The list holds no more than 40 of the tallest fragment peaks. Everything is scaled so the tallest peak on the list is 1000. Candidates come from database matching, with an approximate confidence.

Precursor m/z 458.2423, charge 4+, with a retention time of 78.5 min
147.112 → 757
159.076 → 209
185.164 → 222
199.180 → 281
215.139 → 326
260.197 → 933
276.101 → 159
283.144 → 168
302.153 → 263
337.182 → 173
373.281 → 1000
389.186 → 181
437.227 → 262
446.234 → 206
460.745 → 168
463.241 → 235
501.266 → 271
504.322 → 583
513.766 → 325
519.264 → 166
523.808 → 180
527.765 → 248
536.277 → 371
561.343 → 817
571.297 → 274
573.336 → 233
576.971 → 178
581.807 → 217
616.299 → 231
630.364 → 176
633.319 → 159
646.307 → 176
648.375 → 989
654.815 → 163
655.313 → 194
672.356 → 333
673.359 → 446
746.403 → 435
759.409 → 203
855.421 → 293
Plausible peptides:
1) TGVKDDKFYQSGMLLK [99%]
Modified residues: none | Formula: C82H132N20O25S | Calculated monoisotopic mass: 1828.9393 Da | Backbone bonds with an ion: 12 of 15 | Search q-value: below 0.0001 | Neutral mass: 1828.940 Da
Matched peaks: y1 147.112 | b2 159.076 | y2 260.197 | internal SGM 276.101 | internal GML 302.153 | y3 373.281 | internal SGML 389.186 | b8-H2O²⁺ 437.227 | b8²⁺ 446.234 | b5 501.266 | y4 504.322 | b9²⁺ 527.765 | y5 561.343 | y15³⁺ 576.971 | b6 616.299 | y6-H2O 630.364 | y6 648.375 | b12-H2O²⁺ 654.815 | b12-NH3²⁺ 655.313 | y7-NH3 759.409

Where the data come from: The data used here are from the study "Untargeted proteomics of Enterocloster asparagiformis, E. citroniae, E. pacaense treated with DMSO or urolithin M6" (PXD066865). Sample conditions: material: cell lysate; treatment: vehicle (DMSO); time: 4 h. Proteolytic enzyme: trypsin. Which instrument? Orbitrap Fusion.